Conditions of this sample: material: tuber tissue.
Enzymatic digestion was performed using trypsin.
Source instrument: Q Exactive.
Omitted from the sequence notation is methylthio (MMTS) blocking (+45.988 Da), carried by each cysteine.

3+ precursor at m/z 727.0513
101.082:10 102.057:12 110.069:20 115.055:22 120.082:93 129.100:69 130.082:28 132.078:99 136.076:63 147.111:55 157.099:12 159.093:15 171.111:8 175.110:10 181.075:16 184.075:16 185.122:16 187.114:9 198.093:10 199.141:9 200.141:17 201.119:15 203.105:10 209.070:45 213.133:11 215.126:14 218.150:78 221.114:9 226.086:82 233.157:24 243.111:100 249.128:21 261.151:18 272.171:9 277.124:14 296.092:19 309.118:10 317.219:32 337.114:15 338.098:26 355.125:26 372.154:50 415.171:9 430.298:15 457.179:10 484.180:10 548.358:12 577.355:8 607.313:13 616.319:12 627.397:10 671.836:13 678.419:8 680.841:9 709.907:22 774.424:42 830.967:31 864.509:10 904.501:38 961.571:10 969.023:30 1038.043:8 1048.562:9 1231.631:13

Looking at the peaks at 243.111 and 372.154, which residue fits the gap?
For a gap of 129.043, the match is glutamate (E), with residue mass 129.043.

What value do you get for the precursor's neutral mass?
The value is 2178.132 Da, the product of (m/z − 1.00728) and 3.

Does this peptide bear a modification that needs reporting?
No reportable modification.

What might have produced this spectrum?
NQEFIEATREPSVTFLVAK, probability 99%

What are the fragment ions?
120.082 = F immonium, 147.111 = y1, 200.141 = y2-H2O, 218.150 = y2, 243.111 = b2, 317.219 = y3, 355.125 = b3-NH3, 372.154 = b3, 430.298 = y4, 678.419 = y6, 709.907 = y13 2+, 774.424 = y14 2+, 830.967 = y15 2+, 904.501 = y16 2+, 961.571 = y9, 969.023 = y17 2+